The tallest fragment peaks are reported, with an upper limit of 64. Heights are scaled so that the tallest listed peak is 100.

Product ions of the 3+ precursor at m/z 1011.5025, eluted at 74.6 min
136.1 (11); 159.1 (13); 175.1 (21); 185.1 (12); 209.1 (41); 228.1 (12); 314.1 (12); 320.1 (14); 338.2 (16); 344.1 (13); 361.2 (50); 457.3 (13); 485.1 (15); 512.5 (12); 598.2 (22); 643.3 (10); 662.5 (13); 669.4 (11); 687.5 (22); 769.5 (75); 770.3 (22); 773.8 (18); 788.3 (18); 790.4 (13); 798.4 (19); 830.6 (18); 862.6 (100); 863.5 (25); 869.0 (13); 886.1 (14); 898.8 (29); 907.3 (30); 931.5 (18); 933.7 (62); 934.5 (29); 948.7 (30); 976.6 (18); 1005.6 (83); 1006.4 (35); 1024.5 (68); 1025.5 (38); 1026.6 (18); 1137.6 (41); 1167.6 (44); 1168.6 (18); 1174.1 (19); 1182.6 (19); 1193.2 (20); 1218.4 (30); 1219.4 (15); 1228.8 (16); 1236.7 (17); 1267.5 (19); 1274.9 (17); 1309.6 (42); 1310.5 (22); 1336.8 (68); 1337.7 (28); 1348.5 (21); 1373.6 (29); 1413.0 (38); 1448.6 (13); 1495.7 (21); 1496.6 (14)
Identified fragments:
m/z 862.6: b16 2+
m/z 1005.6: p-H2O 3+
m/z 769.5: b14 2+
m/z 1336.8: b25 2+
m/z 933.7: y16 2+
m/z 361.2: y2
m/z 1167.6: b11
m/z 1309.6: y11
m/z 907.3: y24 3+
m/z 1310.5: y11 iso1
m/z 1495.7: y13
m/z 175.1: y1
m/z 1193.2: b22 2+
m/z 798.4: a8
m/z 1168.6: b11 iso1
m/z 976.6: b18 2+
m/z 1228.8: b23 2+
m/z 1496.6: y13 iso1
m/z 662.5: b12 2+
m/z 344.1: y2-NH3
m/z 159.1: imm(W)
m/z 790.4: y7
m/z 314.1: b3
m/z 185.1: b2
m/z 136.1: imm(Y)
Ranking:
  LAELGGERLLDRVDADVEYQAAASEWR | confident
Mods: none
Monoisotopic mass: 3031.4999 Da
Intensity explained: 48%
Observed mass: 3031.486 Da
Order taken from the database: L1-A2, L4-D11, V13-D14, A15-D16, V17-E18, Y19-Q20, S24-E25

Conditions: The peptides come from proteins digested with trypsin. Instrument = Orbitrap Fusion; fragmentation = HCD. Fragment tolerance: 0.5 m/z.